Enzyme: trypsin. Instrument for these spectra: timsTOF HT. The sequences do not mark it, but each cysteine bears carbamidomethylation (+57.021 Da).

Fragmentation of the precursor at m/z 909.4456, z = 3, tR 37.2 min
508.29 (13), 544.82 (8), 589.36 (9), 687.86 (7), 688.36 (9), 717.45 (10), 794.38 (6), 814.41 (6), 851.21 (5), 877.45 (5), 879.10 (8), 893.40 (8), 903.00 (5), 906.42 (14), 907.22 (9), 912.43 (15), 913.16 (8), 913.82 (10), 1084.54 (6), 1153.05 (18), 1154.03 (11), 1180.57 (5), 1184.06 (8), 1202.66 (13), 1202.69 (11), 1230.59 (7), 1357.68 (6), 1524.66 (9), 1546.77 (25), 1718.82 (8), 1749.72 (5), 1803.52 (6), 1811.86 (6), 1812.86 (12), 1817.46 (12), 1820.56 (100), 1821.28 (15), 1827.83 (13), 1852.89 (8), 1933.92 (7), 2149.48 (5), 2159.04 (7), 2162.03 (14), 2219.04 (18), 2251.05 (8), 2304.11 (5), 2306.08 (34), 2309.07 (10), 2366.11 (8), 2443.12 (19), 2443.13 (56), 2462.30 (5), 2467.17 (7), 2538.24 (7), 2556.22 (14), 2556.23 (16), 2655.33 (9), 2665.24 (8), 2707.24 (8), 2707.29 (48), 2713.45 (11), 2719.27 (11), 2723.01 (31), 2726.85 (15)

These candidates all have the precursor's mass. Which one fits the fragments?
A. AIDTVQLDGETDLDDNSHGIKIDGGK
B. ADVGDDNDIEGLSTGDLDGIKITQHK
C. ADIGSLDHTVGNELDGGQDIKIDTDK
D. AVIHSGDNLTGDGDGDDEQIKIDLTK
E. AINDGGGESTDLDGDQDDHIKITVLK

D
Matched b and y ions by option: 0 for A, 1 for B, 2 for C, 17 for D and 1 for E.

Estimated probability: 0.99
Interpreted peaks: 508.29: b(5) | 589.36: y(5) | 687.86: y(12)(2+) | 688.36: y(12)(2+)+i | 717.45: y(6) | 794.38: b(8) | 1180.57: b(12) | 1202.66: y(10) | 1357.68: y(12)-17 | 1524.66: b(16) | 1546.77: y(14) | 1718.82: y(16) | 2162.03: y(20) | 2219.04: y(21) | 2251.05: b(22) | 2306.08: y(22) | 2366.11: b(23) | 2443.13: y(23) | 2538.24: y(24)-18 | 2556.22: y(24)